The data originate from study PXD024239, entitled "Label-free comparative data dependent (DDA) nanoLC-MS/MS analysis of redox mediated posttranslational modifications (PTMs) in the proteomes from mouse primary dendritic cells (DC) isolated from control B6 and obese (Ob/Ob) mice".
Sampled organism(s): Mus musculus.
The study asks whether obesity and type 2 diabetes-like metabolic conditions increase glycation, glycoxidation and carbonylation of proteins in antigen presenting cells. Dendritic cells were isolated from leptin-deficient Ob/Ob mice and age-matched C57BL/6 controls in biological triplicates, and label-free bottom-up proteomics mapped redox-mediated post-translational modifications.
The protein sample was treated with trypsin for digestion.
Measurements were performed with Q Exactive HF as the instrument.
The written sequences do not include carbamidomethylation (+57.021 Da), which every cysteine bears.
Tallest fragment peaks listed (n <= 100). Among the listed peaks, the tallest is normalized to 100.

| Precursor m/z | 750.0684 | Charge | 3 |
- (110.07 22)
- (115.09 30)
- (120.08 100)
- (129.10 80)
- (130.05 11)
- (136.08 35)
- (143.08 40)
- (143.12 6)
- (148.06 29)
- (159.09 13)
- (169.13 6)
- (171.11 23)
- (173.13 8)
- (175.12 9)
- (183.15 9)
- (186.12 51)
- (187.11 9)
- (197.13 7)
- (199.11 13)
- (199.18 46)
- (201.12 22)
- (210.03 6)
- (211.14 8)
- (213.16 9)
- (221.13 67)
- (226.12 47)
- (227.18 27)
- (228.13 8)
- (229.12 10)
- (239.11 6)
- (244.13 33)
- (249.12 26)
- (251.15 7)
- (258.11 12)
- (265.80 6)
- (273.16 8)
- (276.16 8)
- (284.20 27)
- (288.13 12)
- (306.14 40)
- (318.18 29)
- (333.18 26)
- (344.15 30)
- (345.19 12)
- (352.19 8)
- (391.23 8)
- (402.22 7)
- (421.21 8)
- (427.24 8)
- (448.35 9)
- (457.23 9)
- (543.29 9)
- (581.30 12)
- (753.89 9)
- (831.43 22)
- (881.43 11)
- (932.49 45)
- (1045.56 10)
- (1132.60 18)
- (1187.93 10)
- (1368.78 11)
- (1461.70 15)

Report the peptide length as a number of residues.
Length: 21 residues.

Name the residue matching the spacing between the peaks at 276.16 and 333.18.
The gap comes to 57.02. The residue that fits is glycine (G), residue mass 57.02.

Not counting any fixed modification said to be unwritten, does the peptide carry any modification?
None.

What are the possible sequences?
AATFGLILDDVSLTHLTFGKE (99%)

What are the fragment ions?
  110.07 immonium H
  115.09 a2
  120.08 immonium F
  130.05 y1-H2O
  143.08 b2
  148.06 y1
  226.12 b3-H2O
  244.13 b3
  276.16 y2
  284.20 internal GLI
  288.13 internal TFG-H2O
  306.14 internal TFG
  318.18 internal FGL
  333.18 y3
  344.15 internal LDD
  457.23 internal ILDD
  543.29 b6-H2O
  581.30 y5
  831.43 y7
  932.49 y8
  1045.56 y9
  1132.60 y10
  1461.70 y13